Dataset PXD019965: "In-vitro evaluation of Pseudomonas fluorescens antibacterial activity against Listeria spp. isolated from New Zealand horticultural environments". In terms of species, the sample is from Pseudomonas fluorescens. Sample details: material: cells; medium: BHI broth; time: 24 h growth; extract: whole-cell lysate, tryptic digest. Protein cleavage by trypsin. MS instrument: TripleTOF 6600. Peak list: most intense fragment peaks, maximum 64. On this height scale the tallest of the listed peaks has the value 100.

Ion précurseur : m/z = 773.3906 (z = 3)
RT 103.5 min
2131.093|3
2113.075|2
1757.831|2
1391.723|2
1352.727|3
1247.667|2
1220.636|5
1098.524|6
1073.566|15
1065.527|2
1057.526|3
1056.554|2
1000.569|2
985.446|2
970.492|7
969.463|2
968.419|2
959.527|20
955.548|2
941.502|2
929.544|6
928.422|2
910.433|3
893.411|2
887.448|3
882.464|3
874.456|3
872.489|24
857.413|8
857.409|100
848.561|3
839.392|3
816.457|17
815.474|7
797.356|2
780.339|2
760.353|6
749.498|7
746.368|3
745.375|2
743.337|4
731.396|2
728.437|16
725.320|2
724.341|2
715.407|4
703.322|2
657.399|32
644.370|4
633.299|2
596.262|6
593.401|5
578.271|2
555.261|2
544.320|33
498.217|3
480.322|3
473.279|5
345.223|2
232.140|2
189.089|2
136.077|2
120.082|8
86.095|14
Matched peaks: y2 +GR at 232.140, y3 +L at 345.223, y4 +Q at 473.279, y5 +A at 544.320, y6 +L at 657.399, y7 +A at 728.437, y8 +S at 815.474, y9 +G at 872.489, y10 +S at 959.527, y11 +N at 1073.566, y12 +F at 1220.636, y15++ +AGL at 731.396, y20++ at 1065.527, b2 +TS at 189.089, b5 +PYF at 596.262, b6 +F at 743.337, b8 +NA at 928.422, b9 +G at 985.446, b10 +L at 1098.524, y10-H2O at 941.502, y11-NH3 at 1056.554, y20-NH3 at 2113.075, b5-H2O at 578.271, b6-H2O at 725.320, b9-NH3 at 968.419, b17-NH3 at 1757.831, internal PYFF at 555.261, immonium L/I at 86.095, immonium F at 120.082, immonium Y at 136.077
Suggested sequence: TSPYFFNAGLFNSGSALAQLGR
Conf.: secure, 99%
Monoisotopic mass: 2317.1491 Da | Precursor mass error: +0.4 ppm | Matched intensity: 50% | Cleavages seen: 17 of 21 | Protein: Orotate phosphoribosyltransferase (pyrE, Q3K4M3) | Protein positions: 30-51 | Protein's organism: Pseudomonas fluorescens | Measured neutral mass: 2317.150 Da